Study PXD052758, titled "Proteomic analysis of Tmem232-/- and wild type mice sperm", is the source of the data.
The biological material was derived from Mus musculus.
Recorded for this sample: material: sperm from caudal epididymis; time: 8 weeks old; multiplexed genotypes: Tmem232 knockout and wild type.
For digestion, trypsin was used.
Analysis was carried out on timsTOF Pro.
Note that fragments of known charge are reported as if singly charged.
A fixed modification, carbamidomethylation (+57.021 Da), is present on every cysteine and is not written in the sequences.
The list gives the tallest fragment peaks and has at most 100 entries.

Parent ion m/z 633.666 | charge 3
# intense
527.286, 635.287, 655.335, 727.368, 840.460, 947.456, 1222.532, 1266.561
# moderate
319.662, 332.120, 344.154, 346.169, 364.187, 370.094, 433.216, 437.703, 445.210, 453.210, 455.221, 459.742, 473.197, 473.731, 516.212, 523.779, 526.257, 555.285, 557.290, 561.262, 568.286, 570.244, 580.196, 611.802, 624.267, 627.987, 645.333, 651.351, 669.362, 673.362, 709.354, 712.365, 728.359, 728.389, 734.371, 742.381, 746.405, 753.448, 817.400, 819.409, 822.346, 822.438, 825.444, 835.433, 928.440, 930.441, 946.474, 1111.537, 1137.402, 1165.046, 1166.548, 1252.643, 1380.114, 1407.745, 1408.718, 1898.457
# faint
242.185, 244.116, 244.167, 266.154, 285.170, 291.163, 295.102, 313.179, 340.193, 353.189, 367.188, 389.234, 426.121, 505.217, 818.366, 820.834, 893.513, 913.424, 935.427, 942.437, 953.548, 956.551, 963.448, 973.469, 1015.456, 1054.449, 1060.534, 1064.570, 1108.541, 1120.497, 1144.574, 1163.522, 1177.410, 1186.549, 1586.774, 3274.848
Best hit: YSLKPNDQILAEDKHK
Match confidence: 90%
Alternatives: none found
Mods: none
Chemical formula: C84H135N23O27
Calculated mass: 1897.9898 Da
Bond coverage: 6 of 15
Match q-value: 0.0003
Protein match: Adenosine kinase (Adk, P55264)
Residues: 47-62
Protein's organism: Mus musculus
Measured neutral mass: 1897.976 Da
Labelled peaks:
  319.662 y5-H2O^2
  364.187 b3
  473.731 b8^2
  527.286 y4
  627.987 precursor-NH3^3
  709.354 y6-H2O
  727.368 y6
  822.438 y7-H2O
  840.460 y7
  928.440 b8-H2O
  946.474 b8
  953.548 y8
  1064.570 y9-NH3
  1407.745 y12